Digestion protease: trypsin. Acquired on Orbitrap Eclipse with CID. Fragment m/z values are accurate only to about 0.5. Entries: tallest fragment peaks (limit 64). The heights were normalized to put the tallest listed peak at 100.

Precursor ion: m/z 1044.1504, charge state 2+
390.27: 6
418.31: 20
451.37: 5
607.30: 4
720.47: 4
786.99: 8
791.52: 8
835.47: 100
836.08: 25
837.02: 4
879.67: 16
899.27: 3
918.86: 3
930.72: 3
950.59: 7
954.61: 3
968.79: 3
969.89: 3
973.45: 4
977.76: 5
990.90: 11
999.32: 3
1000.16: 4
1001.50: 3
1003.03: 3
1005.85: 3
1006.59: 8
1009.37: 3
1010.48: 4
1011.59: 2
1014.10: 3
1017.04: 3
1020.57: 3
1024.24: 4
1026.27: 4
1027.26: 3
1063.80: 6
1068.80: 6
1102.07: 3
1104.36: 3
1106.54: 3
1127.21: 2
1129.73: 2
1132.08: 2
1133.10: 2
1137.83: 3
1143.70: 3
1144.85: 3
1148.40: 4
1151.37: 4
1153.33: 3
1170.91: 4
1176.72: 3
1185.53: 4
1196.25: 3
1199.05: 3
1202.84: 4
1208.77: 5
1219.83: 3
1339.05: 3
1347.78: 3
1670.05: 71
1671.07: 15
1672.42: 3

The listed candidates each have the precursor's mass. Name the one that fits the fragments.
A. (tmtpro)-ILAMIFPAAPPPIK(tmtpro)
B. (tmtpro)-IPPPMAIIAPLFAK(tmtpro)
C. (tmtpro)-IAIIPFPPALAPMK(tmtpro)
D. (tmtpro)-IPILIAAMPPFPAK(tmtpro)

Result: B, (tmtpro)-IPPPMAIIAPLFAK(tmtpro). For the b and y ions, the match counts are 4 for A, 12 for B, 5 for C and 5 for D.

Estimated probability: 0.99
Peak assignments: 390.27 a1, 418.31 b1, 451.37 y1, 786.99 y12^2, 835.47 y13^2, 879.67 y5, 950.59 y6, 1006.59 b7-H2O, 1063.80 y7, 1137.83 b8, 1176.72 y8, 1208.77 b9, 1670.05 y13, 1671.07 y13 13C